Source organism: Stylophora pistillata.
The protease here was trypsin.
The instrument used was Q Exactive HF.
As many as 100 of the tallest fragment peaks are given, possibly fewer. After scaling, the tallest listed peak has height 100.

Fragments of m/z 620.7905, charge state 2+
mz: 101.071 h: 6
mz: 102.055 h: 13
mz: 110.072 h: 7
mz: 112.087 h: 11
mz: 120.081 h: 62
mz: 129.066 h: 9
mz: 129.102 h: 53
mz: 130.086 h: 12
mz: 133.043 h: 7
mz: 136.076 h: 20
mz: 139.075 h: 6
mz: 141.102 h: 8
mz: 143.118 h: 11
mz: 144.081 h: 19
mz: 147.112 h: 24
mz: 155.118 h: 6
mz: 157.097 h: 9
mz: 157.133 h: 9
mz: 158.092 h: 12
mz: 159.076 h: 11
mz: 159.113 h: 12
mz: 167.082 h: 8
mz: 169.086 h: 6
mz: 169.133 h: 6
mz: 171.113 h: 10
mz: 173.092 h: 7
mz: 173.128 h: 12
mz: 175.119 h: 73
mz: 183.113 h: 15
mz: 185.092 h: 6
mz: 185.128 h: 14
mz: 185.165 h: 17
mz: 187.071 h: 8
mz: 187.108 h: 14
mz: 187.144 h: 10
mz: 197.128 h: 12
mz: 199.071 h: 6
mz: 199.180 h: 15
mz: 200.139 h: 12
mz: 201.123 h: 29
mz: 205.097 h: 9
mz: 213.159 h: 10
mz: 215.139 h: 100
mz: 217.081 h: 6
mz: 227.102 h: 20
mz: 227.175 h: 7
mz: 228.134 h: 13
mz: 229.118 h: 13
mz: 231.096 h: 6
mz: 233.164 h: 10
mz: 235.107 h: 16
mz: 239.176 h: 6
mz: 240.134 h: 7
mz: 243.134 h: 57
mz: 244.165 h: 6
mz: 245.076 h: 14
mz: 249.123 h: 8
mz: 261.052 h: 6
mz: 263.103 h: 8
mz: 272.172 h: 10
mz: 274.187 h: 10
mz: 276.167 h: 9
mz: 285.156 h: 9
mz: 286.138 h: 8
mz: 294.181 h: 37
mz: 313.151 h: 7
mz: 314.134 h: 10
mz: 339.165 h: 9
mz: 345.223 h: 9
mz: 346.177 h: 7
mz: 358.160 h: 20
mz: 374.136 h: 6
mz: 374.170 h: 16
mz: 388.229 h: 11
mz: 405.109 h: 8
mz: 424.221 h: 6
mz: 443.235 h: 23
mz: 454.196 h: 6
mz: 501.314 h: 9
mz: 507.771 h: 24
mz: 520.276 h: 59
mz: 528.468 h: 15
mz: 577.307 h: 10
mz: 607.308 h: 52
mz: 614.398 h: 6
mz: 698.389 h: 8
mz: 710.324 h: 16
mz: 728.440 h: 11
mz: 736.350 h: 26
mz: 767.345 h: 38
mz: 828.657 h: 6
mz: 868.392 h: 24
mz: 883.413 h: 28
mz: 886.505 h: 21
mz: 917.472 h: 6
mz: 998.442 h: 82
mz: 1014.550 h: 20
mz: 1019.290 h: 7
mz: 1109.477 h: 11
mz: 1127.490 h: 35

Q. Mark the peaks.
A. 102.055 = Imm-E, 120.081 = Imm-F, 129.102 = y1-H2O, 130.086 = y1-NH3, 147.112 = y1, 215.139 = a2, 243.134 = b2, 294.181 = y2, 314.134 = internal Q[+0.9840]SP, 358.160 = b3, 374.170 = internal PEF, 520.276 = y4, 607.308 = y5, 736.350 = y6, 883.413 = y7, 998.442 = y8, 1109.477 = y9-H2O, 1127.490 = y9

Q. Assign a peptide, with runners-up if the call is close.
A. IEDFQ[+0.9840]SPEFK
Assignment confidence: 0.99

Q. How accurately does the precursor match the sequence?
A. Expected m/z 620.7902; deviation +0.4 ppm.